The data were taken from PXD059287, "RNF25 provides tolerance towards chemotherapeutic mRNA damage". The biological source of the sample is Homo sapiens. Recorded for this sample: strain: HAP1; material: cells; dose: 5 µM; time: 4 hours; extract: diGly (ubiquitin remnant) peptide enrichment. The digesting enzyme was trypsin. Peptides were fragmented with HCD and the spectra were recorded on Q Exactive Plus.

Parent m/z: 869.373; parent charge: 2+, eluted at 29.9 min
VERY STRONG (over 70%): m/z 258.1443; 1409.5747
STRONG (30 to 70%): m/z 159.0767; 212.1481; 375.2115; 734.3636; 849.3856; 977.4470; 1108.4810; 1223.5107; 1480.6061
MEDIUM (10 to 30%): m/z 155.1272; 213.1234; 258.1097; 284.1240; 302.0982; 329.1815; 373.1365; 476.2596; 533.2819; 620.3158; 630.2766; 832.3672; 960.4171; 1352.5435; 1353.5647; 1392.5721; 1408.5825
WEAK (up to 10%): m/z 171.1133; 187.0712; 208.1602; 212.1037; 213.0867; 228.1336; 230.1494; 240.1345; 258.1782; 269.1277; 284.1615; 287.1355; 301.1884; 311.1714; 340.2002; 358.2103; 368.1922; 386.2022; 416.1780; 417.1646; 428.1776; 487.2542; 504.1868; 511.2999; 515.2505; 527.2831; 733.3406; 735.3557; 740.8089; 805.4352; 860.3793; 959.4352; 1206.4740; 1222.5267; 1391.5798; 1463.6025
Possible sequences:
1. TGVAGEDMQDNSGTYGK[+8.0142] | 0.99
Modifications: a heavy SILAC label on K17
Calculated monoisotopic mass: 1736.7403 Da
Explained intensity: 84%
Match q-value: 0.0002
Source protein: Protein kinase C delta type (PRKCD, Q05655)
Ions assigned: 155.13 y1; 159.08 b2; 171.11 int. VA; 187.07 int. GE; 212.15 y2; 228.13 int. GVA; 230.15 a3; 240.13 b3-H2O; 258.11 int. AGE; 258.14 b3; 301.19 a4; 302.10 int. GED; 311.17 b4-H2O; 329.18 b4; 358.21 a5; 368.19 b5-H2O; 373.14 int. AGED; 375.21 y3; 386.20 b5; 476.26 y4; 487.25 a6; 515.25 b6; 533.28 y5; 620.32 y6; 630.28 b7; 734.36 y7; 740.81 y14++; 832.37 y8-NH3; 849.39 y8; 860.38 p-H2O++; 959.44 y9-H2O; 960.42 y9-NH3; 977.45 y9; 1108.48 y10; 1206.47 y11-NH3; 1223.51 y11; 1352.54 y12; 1391.58 y13-H2O; 1392.57 y13-H2O iso1; 1409.57 y13; 1463.60 y14-NH3; 1480.61 y14